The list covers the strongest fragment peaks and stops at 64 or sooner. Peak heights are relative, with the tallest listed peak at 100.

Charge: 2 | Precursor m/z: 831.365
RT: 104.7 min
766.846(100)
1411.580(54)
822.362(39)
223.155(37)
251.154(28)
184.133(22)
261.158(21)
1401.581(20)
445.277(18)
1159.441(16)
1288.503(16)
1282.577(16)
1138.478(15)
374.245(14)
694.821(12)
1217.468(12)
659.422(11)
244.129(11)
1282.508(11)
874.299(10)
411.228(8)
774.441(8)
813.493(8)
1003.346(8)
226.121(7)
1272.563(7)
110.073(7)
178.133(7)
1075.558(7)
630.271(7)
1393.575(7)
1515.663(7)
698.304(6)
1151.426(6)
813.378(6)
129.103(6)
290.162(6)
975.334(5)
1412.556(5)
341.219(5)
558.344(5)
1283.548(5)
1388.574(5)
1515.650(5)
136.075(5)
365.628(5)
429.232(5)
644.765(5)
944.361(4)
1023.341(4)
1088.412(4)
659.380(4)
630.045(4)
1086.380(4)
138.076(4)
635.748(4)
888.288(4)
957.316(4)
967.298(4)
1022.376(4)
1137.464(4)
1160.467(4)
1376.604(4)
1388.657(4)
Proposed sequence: HIGGC[+305.0682]DDTLALNK
How sure: 65%
Not ruled out: HIGGC[+305.0682]DDTIALNK - 20%
Mass alone cannot separate the I and L versions.
Measured neutral mass: 1660.715 Da
Fragment matches for the leading candidate:
- y2 +NK, 261.158
- y3 +L, 374.245
- y4 +A, 445.277
- y6 +TL, 659.422
- y7 +D, 774.441
- y11, 1411.580
- b2 +HI, 251.154
- b6, 888.288
- b7 +D, 1003.346
- b9 +TL, 1217.468
- b10 +A, 1288.503
- b10(2+), 644.765
- b11 +L, 1401.581
- b12 +N, 1515.650
- y1-H2O, 129.103
- y2-NH3, 244.129
- y11-H2O, 1393.575
- b3-H2O, 290.162
- b8-H2O, 1086.380
- b10-H2O(2+), 635.748
- a2, 223.155
- a7, 975.334
- parent-H2O(2+), 822.362
- H immonium, 110.073

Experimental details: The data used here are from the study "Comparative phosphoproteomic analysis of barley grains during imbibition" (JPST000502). The study asks how after-ripening, which reduces grain dormancy, changes phosphosignaling in barley embryos during water imbibition. Freshly harvested and after-ripened half-grains were imbibed for 0, 1, 3 and 10 h, and the phosphoproteomes of the dissected embryos were compared. Conditions of this sample: organism: Hordeum vulgare; strain: Golden Promise; material: embryo; extract: phosphopeptide enrichment (HAMMOC, titania). Protease used: trypsin. Acquired on TripleTOF 5600.